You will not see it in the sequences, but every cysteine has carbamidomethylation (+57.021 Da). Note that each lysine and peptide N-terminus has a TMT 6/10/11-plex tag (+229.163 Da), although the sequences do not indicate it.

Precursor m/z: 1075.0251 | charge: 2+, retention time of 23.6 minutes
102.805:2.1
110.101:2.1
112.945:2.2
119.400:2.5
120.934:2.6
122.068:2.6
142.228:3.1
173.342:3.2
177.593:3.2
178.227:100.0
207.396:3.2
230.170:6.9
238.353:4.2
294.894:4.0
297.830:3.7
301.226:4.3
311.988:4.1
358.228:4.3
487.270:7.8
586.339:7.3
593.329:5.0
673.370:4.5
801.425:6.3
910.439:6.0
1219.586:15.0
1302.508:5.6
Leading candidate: QEVSQEPPDTTDGCK
Assignment confidence: 99%
Mods: only the fixed ones
Monoisotopic mass: 2148.0411 Da
Error: -2.5 ppm
Precursor neutral mass: 2148.036 Da
Residues the ladder does not order: P7-D9, T10-D12, G13-K15
Annotated peaks: [(230.170, "whole tag"), (358.228, "b1"), (487.270, "b2"), (586.339, "b3"), (593.329, "y3"), (673.370, "b4"), (801.425, "b5"), (910.439, "y6"), (1219.586, "y9")]

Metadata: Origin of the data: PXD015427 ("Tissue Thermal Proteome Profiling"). Source species: Rattus norvegicus. The protease here was trypsin. The mass spectrometer used was Q Exactive, with HCD as the fragmentation method.